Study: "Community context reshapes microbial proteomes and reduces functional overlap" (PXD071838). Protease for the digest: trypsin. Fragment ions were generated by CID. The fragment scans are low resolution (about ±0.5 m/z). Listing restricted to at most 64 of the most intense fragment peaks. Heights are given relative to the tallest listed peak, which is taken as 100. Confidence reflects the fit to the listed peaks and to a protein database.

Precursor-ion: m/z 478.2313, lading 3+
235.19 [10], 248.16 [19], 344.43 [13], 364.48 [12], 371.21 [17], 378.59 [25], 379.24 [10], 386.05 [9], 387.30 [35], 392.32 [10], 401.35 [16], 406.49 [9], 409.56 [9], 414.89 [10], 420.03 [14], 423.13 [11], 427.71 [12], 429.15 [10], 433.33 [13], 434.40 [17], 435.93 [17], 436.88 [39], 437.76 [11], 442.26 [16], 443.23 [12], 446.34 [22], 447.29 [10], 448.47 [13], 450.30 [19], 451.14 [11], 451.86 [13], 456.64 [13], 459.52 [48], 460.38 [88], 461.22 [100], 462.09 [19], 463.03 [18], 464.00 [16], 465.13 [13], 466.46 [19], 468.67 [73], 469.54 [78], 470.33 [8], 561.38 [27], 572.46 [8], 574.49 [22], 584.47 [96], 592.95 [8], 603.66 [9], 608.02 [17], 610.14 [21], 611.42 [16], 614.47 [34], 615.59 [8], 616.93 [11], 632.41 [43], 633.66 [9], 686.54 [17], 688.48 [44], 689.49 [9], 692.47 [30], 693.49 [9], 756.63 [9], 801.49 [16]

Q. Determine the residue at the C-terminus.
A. Residue: lysine (K).

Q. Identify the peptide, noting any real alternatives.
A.
* AEKDDEIATPDTK	0.99

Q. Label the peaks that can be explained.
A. b11-H2O++ 584.47; y4 460.38; b6 688.48; y6 632.41; b8++ 436.88; y5 561.38; y2 248.16; b7++ 401.35; b7 801.49; y11++ 616.93; b6 M+1 689.49

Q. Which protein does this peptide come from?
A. ATP-dependent zinc metalloprotease FtsH (ftsH, A0A1M6BSJ0, Butyrivibrio fibrisolvens), residues 93 to 105.